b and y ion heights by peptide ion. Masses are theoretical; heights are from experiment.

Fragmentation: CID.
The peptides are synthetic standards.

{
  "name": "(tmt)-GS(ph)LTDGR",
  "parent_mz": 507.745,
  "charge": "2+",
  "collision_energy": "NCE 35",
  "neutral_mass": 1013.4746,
  "mass_to_charge": [840.370, 783.349, 728.297, 668.322, 567.274, 561.299, 454.190, 448.215, 364.652, 347.167, 287.192, 281.153, 232.140, 175.119],
  "i": [160, 569, 40, 30, 40, 230, 160, 130, 40, 90, 30, 30, 999, 170],
  "assignment": ["b6", "b5", "y6", "b4", "b3", "y5", "b2", "y4", "y6^2+", "y3", "b1", "y5^2+", "y2", "y1"]
}

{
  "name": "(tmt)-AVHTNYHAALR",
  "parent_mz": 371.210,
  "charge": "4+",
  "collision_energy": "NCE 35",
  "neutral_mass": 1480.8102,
  "mass_to_charge": [730.399, 597.815, 567.336, 541.778, 537.335, 526.777, 473.249, 458.248, 436.573, 430.277, 422.725, 400.276, 398.879, 394.544, 376.716, 375.200, 365.703, 361.521, 359.240, 351.521, 319.695, 315.835, 301.207, 288.203, 284.172, 269.171, 215.642, 175.119],
  "i": [26, 13, 51, 26, 26, 320, 615, 230, 90, 999, 141, 346, 64, 26, 115, 38, 38, 166, 858, 679, 90, 26, 102, 359, 77, 243, 166, 115],
  "assignment": ["y6", "b9^2+", "y5", "y9^2+", "b3", "b7^2+", "y8^2+", "b6^2+", "b10^3+", "y4", "y7^2+", "b2", "b9^3+", "y10^3+", "b5^2+", "b8^3+", "y6^2+", "y9^3+", "y3", "b7^3+", "b4^2+", "y8^3+", "b1", "y2", "y5^2+", "b3^2+", "y4^2+", "y1"]
}

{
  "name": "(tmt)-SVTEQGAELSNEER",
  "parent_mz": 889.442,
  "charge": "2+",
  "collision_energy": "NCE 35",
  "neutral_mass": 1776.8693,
  "mass_to_charge": [1603.765, 1474.722, 1461.682, 1362.613, 1345.680, 1261.566, 1231.637, 1144.605, 1132.523, 1031.521, 1004.464, 947.443, 902.478, 876.406, 831.441, 774.419, 747.363, 646.361, 634.279, 547.247, 517.318, 474.225, 433.204, 416.271, 317.202, 304.162],
  "i": [519, 539, 330, 769, 230, 320, 190, 509, 599, 999, 789, 190, 350, 210, 340, 629, 949, 829, 340, 60, 260, 20, 60, 420, 250, 360],
  "assignment": ["b13", "b12", "y13", "y12", "b11", "y11", "b10", "b9", "y10", "b8", "y9", "y8", "b7", "y7", "b6", "b5", "y6", "b4", "y5", "y4", "b3", "y8^2+", "y3", "b2", "b1", "y2"]
}

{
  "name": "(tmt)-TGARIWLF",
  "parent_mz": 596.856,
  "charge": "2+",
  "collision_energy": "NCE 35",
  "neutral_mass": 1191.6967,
  "mass_to_charge": [1027.625, 914.541, 862.493, 805.472, 734.435, 728.462, 615.378, 578.334, 514.316, 465.250, 459.276, 457.774, 431.750, 403.240, 388.239, 364.734, 331.218, 308.192, 279.170],
  "i": [50, 80, 160, 30, 30, 30, 50, 60, 999, 20, 70, 569, 50, 10, 30, 60, 60, 220, 60],
  "assignment": ["b7", "b6", "y7", "y6", "y5", "b5", "b4", "y4", "b7^2+", "y3", "b3", "b6^2+", "y7^2+", "y6^2+", "b2", "b5^2+", "b1", "b4^2+", "y2"]
}

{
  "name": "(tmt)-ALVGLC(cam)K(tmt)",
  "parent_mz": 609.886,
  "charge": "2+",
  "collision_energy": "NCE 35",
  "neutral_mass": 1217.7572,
  "mass_to_charge": [918.564, 843.496, 805.480, 706.412, 683.465, 649.390, 570.381, 536.306, 513.360, 414.291, 376.276, 301.207],
  "i": [370, 80, 589, 999, 210, 130, 180, 330, 619, 629, 140, 340],
  "assignment": ["y6", "b6", "y5", "y4", "b5", "y3", "b4", "y2", "b3", "b2", "y1", "b1"]
}

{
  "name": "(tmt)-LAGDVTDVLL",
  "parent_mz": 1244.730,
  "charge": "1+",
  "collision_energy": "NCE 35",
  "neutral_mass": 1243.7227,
  "mass_to_charge": [1113.635, 1000.551, 902.483, 901.483, 786.456, 685.408, 586.340, 471.313, 414.291],
  "i": [899, 879, 50, 999, 90, 130, 320, 20, 30],
  "assignment": ["b9", "b8", "y9", "b7", "b6", "b5", "b4", "b3", "b2"]
}

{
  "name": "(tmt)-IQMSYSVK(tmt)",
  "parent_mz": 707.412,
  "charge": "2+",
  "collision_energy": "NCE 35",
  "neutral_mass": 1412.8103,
  "mass_to_charge": [1071.571, 1038.549, 943.512, 939.481, 852.449, 812.472, 725.440, 689.385, 602.353, 562.376, 536.289, 475.344, 472.260, 471.313, 376.276, 363.223, 343.254],
  "i": [420, 290, 250, 160, 150, 250, 220, 999, 330, 260, 130, 160, 130, 350, 769, 20, 330],
  "assignment": ["y7", "b7", "y6", "b6", "b5", "y5", "y4", "b4", "b3", "y3", "y7^2+", "y2", "y6^2+", "b2", "y1", "y4^2+", "b1"]
}

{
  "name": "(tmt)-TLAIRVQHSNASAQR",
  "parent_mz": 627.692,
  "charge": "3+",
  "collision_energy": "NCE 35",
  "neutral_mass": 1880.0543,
  "mass_to_charge": [1097.545, 1011.651, 998.476, 883.593, 870.418, 853.979, 789.949, 784.524, 775.929, 754.431, 733.359, 719.387, 710.915, 683.869, 675.396, 646.327, 574.859, 549.276, 532.284, 515.339, 506.329, 499.742, 461.247, 444.302, 442.300, 435.712, 392.766, 374.215, 331.218, 323.667, 303.178],
  "i": [196, 36, 54, 18, 125, 464, 143, 999, 303, 250, 232, 107, 196, 54, 143, 107, 143, 71, 89, 214, 89, 18, 36, 107, 18, 71, 89, 36, 54, 36, 36],
  "assignment": ["y10", "b7", "y9", "b6", "y8", "b14^2+", "b13^2+", "b5", "y14^2+", "b12^2+", "y7", "y13^2+", "b11^2+", "y12^2+", "b10^2+", "y6", "b8^2+", "y10^2+", "y5", "b3", "b7^2+", "y9^2+", "y4", "b2", "b6^2+", "y8^2+", "b5^2+", "y3", "b1", "y6^2+", "y2"]
}

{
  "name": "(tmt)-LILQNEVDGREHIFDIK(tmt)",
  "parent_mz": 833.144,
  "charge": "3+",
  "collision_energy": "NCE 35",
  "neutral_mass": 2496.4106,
  "mass_to_charge": [1343.763, 1211.683, 1154.662, 1130.641, 1078.089, 1061.578, 1039.635, 1021.547, 1005.036, 1001.598, 965.005, 947.523, 940.567, 900.976, 873.989, 864.539, 843.954, 817.447, 811.524, 779.433, 751.455, 748.917, 729.899, 697.481, 684.396, 672.385, 643.875, 604.387, 569.422, 501.303, 489.360, 456.338, 376.276, 343.254],
  "i": [40, 10, 599, 50, 240, 100, 50, 110, 539, 100, 70, 30, 110, 70, 130, 80, 10, 100, 100, 160, 190, 60, 40, 100, 60, 999, 10, 70, 100, 10, 729, 130, 160, 140],
  "assignment": ["y9", "b9", "b8", "y7", "y16^2+", "b16^2+", "b7", "y15^2+", "b15^2+", "y6", "y14^2+", "b14^2+", "b6", "y13^2+", "b13^2+", "y5", "y12^2+", "b12^2+", "b5", "y11^2+", "y4", "b11^2+", "y10^2+", "b4", "b10^2+", "y9^2+", "y8^2+", "y3", "b3", "y6^2+", "y2", "b2", "y1", "b1"]
}

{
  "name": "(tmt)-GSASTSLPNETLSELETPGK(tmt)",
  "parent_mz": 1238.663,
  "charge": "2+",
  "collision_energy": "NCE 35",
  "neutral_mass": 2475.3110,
  "mass_to_charge": [1946.976, 1945.033, 1845.928, 1843.985, 1756.953, 1716.885, 1643.869, 1603.801, 1546.816, 1474.759, 1432.773, 1387.727, 1303.731, 1274.643, 1202.683, 1173.595, 1089.599, 1052.055, 1044.552, 1002.567, 930.509, 873.524, 833.457, 822.438, 760.440, 720.373, 633.341, 631.398, 532.293, 530.350, 445.261, 433.297, 376.276, 374.224],
  "i": [400, 30, 300, 80, 90, 150, 999, 210, 40, 80, 50, 200, 190, 110, 130, 220, 280, 30, 50, 90, 20, 250, 769, 10, 170, 589, 180, 480, 120, 889, 100, 40, 100, 40],
  "assignment": ["b17", "y16", "b16", "y15", "y14", "b15", "y13", "b14", "y12", "b13", "y11", "b12", "y10", "b11", "y9", "b10", "y8", "y18^2+", "b9", "y7", "b8", "y6", "b7", "y13^2+", "y5", "b6", "b5", "y4", "b4", "y3", "b3", "y2", "y1", "b2"]
}